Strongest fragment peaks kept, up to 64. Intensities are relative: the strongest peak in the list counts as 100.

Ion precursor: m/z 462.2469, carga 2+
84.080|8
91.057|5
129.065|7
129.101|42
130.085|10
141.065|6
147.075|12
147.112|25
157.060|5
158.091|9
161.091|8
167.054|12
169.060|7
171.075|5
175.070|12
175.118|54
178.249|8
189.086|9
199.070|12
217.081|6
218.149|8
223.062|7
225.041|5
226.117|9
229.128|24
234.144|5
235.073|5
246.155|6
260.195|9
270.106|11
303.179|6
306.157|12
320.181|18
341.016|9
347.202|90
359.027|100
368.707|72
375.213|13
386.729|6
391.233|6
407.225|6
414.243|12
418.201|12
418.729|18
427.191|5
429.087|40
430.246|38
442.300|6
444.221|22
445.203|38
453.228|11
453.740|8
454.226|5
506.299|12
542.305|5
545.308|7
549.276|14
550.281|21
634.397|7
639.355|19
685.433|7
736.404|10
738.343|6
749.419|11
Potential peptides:
* SSDKVM(ox)LK | 99%
PTMs: oxidation on M6 | Theoretical neutral mass: 922.4794 Da | Mass error: -0.1 ppm
Peak assignments:
84.080|8 immonium K-17
91.057|5 ?
129.065|7 ?
129.101|42 y1-18
130.085|10 y1-17
141.065|6 ?
147.075|12 a2
147.112|25 y1
157.060|5 b2-18
158.091|9 ?
161.091|8 ?
167.054|12 ?
169.060|7 ?
171.075|5 ?
175.070|12 b2
175.118|54 ?
178.249|8 ?
189.086|9 ?
199.070|12 ?
217.081|6 ?
218.149|8 ?
223.062|7 ?
225.041|5 ?
226.117|9 ?
229.128|24 ?
234.144|5 ?
235.073|5 ?
246.155|6 ?
260.195|9 y2
270.106|11 ?
303.179|6 ?
306.157|12 ?
320.181|18 ?
341.016|9 ?
347.202|90 ?
359.027|100 ?
368.707|72 ?
375.213|13 y6^2
386.729|6 y7-64^2
391.233|6 ?
407.225|6 ?
414.243|12 ?
418.201|12 ?
418.729|18 y7^2
427.191|5 ?
429.087|40 ?
430.246|38 p-64^2
442.300|6 y4-64
444.221|22 ?
445.203|38 ?
453.228|11 ?
453.740|8 ?
454.226|5 ?
506.299|12 y4
542.305|5 ?
545.308|7 ?
549.276|14 ?
550.281|21 ?
634.397|7 y5
639.355|19 ?
685.433|7 ?
736.404|10 ?
738.343|6 ?
749.419|11 y6

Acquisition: Proteolysis: trypsin. For these spectra the fragmentation method was HCD.